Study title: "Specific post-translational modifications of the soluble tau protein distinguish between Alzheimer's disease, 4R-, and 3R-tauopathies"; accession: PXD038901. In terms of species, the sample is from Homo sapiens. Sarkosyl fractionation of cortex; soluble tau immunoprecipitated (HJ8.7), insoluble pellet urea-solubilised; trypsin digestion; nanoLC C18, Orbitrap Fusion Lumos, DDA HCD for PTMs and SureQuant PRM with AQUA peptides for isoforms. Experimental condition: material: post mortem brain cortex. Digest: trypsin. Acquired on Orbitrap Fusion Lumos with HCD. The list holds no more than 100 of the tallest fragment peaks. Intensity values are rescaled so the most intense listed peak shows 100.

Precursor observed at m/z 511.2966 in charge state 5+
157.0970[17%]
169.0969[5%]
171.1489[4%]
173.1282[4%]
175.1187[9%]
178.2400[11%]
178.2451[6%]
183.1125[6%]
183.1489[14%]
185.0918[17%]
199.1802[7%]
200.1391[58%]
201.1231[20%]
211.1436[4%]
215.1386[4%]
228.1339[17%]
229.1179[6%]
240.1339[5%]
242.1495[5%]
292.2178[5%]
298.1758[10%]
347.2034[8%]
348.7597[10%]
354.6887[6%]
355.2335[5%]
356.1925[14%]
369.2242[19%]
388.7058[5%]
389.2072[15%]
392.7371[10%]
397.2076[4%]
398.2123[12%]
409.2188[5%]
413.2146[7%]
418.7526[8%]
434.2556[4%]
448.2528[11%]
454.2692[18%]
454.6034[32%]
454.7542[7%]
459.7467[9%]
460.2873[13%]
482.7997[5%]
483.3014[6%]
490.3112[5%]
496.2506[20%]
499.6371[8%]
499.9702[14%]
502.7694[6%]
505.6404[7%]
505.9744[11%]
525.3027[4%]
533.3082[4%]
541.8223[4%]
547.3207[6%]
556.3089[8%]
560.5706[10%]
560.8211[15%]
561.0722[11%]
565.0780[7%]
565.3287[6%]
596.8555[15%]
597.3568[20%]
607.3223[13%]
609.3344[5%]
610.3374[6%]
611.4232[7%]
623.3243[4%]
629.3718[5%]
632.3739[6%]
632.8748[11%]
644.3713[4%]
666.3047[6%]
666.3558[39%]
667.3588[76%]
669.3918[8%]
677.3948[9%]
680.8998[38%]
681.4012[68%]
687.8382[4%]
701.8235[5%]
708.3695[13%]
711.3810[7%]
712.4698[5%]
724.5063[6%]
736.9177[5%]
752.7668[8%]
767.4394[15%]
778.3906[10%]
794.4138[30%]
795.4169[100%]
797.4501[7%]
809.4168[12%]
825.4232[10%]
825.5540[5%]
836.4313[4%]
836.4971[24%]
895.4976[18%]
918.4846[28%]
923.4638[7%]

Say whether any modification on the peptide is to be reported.
No, nothing to report.

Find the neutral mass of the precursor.
2551.447 Da, calculated as (m/z − 1.00728) × 5.

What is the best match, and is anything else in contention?
SPIPIRVETAQPAVEKPEIKPPR
Reliability: firm
Close rivals: none found

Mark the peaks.
a2 = 157.0970, y1 = 175.1187, b2 = 185.0918, b3 = 298.1758, y3 = 369.2242, y7++ = 418.7526, y12+++ = 454.2692, y8++ = 482.7997, y9++ = 547.3207, y10++ = 596.8555, y10++ isotope = 597.3568, y11++ = 632.3739, y12++ = 680.8998, y7 = 836.4971, y16++ = 895.4976
Probably co-isolated: NLQGISSFR [z=2] - b2 = 228.1339, b3 = 356.1925, y3 = 409.2188, b4 = 413.2146, y4 = 496.2506, y5 = 609.3344, y6 = 666.3558, y7 = 794.4138